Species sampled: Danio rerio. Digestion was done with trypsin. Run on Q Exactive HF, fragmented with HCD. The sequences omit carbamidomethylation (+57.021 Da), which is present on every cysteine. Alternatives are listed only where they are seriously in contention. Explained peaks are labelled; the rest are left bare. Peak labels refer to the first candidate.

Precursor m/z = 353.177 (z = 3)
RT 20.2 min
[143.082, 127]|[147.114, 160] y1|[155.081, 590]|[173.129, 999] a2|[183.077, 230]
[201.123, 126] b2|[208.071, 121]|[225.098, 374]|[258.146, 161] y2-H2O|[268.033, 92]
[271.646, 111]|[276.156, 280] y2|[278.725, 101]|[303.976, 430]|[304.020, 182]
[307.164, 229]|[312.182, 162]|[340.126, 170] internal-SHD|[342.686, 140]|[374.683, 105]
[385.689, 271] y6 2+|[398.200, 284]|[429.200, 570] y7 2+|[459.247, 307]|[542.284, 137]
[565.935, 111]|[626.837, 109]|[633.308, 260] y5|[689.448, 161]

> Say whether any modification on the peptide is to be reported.
Negative.

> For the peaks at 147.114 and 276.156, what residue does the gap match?
Spacing 129.042 -> glutamate (E), residue mass 129.043.

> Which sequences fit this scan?
1) SISHDIEEK 99%